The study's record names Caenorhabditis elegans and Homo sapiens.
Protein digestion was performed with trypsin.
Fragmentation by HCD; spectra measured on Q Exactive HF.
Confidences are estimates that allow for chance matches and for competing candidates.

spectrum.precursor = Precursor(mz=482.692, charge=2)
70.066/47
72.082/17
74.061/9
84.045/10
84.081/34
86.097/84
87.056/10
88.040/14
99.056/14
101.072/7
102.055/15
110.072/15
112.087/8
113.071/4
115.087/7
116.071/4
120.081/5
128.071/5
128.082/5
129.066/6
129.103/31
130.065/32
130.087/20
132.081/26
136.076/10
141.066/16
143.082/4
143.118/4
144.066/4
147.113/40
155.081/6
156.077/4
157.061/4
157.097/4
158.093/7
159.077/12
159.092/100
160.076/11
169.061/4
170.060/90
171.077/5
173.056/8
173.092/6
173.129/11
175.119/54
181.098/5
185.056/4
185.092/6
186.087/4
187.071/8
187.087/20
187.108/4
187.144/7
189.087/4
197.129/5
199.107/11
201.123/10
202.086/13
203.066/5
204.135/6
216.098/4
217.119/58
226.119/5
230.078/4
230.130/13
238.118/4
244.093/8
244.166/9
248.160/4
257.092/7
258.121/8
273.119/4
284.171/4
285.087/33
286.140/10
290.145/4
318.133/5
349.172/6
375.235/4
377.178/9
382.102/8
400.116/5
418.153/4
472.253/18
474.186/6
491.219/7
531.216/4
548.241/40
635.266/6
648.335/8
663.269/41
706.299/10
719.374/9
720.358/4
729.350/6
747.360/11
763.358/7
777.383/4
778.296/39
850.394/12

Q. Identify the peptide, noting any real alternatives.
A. WDDGNSDR (near certain)

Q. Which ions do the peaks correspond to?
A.
175.119 → y1
290.145 → y2
377.178 → y3
491.219 → y4
548.241 → y5
663.269 → y6
778.296 → y7
158.093 → y1-NH3
273.119 → y2-NH3
531.216 → y5-NH3
87.056 → imm N
88.040 → imm D
112.087 → imm R-NH3
159.092 → imm W

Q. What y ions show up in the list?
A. y1, y2, y3, y4, y5, y6 and y7.

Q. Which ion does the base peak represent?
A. m/z 159.092 is labelled imm W, which refers to the immonium ion of tryptophan.